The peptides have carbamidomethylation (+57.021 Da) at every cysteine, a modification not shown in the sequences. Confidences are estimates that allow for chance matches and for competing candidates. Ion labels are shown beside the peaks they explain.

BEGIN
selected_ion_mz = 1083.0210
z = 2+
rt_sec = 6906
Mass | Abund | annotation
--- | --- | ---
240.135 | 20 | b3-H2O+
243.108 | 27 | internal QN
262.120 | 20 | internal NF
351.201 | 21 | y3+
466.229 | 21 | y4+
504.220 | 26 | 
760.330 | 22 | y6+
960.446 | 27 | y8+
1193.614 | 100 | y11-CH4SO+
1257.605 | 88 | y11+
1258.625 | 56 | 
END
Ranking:
* VGTFGGQNFPTVSIFM(+15.99)DGFK, probability 90%
Formula: C100H145N23O29S | Precursor error: -1.1 ppm | Explained intensity: 81% | Backbone bonds with an ion: 5 of 19 | Neutral mass: 2164.027 Da | Stretches of unproven order: V1-F9, P10-V12, S13-I14, F15-M16, G18-K20

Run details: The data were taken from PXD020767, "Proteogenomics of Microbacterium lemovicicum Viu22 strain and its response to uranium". Organism of origin: Microbacterium sp. LEw-1055. Proteolytic enzyme: trypsin. The instrument used was Q Exactive HF.